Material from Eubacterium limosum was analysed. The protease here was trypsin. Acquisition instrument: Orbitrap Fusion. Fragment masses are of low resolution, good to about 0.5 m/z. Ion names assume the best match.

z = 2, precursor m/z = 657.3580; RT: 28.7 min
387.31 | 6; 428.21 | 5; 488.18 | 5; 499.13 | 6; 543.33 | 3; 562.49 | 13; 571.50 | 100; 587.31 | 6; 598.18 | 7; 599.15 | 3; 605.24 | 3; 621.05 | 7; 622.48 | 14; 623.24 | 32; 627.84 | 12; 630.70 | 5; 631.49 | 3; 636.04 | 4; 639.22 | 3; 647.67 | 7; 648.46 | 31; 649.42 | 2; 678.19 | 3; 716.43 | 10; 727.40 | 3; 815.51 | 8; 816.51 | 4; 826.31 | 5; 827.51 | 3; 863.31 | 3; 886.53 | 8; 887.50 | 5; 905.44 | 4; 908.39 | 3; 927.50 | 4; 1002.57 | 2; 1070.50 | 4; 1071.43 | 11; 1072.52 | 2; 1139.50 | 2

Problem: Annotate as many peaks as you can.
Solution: y3 387.31, y4 488.18, y5 587.31, y6 716.43, y7 815.51, y8 886.53, y11(2+) 571.50, b5 428.21, b6 499.13, b7 598.18, b8 727.40, b9 826.31, b10 927.50, b12 1139.50, y11-H2O(2+) 562.49, precursor-H2O(2+) 648.46, b7+i 599.15, y7+i 816.51, y8+i 887.50

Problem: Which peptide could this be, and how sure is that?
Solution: GDPGTAVEVTVLR
Reliability: 99%
Alternatives: none in contention

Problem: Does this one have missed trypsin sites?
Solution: Missed cleavages: none.